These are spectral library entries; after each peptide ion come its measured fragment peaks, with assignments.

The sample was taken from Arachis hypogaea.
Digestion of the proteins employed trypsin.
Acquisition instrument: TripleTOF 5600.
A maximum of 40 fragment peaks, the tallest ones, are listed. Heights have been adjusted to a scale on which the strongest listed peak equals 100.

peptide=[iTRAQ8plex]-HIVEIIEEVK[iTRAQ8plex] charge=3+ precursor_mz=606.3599
```text
• (136.0739, 23)
• (138.0340, 21)
• (141.0925, 25)
• (143.0983, 18)
• (145.1028, 28)
• (147.1092, 21)
• (159.0873, 20)
• (160.0861, 16)
• (166.1004, 14)
• (201.1798, 56)
• (203.1839, 17)
• (219.1922, 48)
• (245.1269, 15)
• (286.1449, 14)
• (305.2093, 33) = cleaved tag
• (404.2691, 14)
• (404.2860, 25)
• (418.2949, 20)
• (419.2850, 17)
• (434.2391, 14)
• (434.2587, 22)
• (442.2640, 24) = b1
• (451.3175, 100) = y1
• (452.3068, 14)
• (531.3918, 24)
• (547.3358, 35)
• (550.3824, 15) = y2
• (555.3541, 19) = b2
• (574.3539, 15)
• (592.3497, 14)
• (621.4327, 48)
• (644.4682, 14)
• (694.4025, 21)
• (705.4462, 17)
• (762.4823, 29)
• (783.4677, 29) = b4
• (783.4928, 16)
• (896.5559, 26) = b5
• (896.5792, 17)
• (944.5724, 19)
```
Reliability: confident

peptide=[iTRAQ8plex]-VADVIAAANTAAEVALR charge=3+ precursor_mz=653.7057
```text
• (175.1148, 13)
• (201.1805, 10)
• (219.1876, 7)
• (257.0925, 10)
• (300.1547, 7) = AEV internal
• (305.2042, 7)
• (359.2377, 8) = y3
• (404.2662, 19)
• (404.2838, 17) = b1
• (451.3219, 7)
• (458.2972, 8)
• (458.3187, 10)
• (475.3303, 7)
• (531.3817, 7)
• (590.3447, 100) = b3
• (591.3295, 9)
• (658.3868, 13) = y6
• (658.4036, 19)
• (661.4052, 8)
• (689.3965, 39)
• (689.4163, 59) = b4
• (689.4540, 8)
• (729.4170, 22) = y7
• (729.4417, 20)
• (802.4788, 19)
• (802.5067, 24) = b5
• (802.5217, 8)
• (830.4649, 9) = y8
• (873.5117, 7)
• (873.5314, 13) = b6
• (873.5461, 9)
• (873.5728, 8)
• (944.5004, 11)
• (944.5197, 8) = y9
• (944.5399, 8)
• (944.5654, 11) = b7
• (998.5485, 9)
• (1015.5985, 7) = b8
• (1086.6002, 9) = y11
• (1157.6543, 8)
```
Reliability: confident